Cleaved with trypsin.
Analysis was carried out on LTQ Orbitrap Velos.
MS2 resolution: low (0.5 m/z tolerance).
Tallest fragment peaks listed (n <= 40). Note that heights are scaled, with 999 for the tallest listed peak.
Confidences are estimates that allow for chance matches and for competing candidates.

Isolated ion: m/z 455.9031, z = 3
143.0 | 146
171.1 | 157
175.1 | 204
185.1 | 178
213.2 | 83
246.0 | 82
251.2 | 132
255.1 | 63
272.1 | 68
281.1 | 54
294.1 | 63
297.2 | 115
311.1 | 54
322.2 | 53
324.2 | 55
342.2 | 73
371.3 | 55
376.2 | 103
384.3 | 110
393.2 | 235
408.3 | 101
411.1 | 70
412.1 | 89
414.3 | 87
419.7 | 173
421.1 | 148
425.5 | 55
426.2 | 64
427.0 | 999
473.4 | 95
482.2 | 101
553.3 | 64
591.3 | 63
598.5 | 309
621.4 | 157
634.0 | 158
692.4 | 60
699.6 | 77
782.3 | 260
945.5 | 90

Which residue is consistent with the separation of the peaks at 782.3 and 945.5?
The gap amounts to 163.2; the matching residue is tyrosine (Y) at residue mass 163.1.

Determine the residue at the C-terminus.
Residue: lysine (K).

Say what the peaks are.
y2 +FK = 294.1; y6 = 782.3; y7 +Y = 945.5; y7++ = 473.4; y9++ +IH = 598.5; y10++ +A = 634.0; b2 +VA = 171.1; b4 +IH = 421.1; a2 = 143.0; a4 or y9-H2O+++ = 393.2

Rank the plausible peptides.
{"VAIHYPEDFFK": "98%"}

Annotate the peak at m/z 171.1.
The signal at m/z 171.1 is annotated b2: the first 2 residues (VA), charge 1+.

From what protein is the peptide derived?
AMP-binding enzyme family protein (CGC21_19100, A0A504XTR4), residues 240 to 250 (other genes whose proteins hold it: 1).